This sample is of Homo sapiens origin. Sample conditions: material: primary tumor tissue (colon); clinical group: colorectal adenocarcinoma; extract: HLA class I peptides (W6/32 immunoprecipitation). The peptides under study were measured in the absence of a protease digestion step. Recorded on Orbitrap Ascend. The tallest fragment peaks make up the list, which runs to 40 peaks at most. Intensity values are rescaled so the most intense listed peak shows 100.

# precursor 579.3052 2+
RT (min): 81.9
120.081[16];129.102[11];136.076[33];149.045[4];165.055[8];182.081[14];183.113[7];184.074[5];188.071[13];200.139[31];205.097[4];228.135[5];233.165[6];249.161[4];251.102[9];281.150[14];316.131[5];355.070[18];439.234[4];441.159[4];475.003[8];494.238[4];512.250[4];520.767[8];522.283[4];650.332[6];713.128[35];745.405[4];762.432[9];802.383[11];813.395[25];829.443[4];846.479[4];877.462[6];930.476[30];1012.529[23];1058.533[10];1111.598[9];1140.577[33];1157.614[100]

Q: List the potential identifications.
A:
1. NLKKFMDYV (0.99)

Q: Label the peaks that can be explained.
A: 136.076 Y immonium; 200.139 a2; 930.476 y7; 120.081 F immonium; 281.150 y2; 802.383 y6; 762.432 b6; 520.767 b8++; 877.462 b7; 228.135 b2; 512.250 b8-NH3++; 439.234 b7++; 745.405 b6-NH3; 522.283 y8++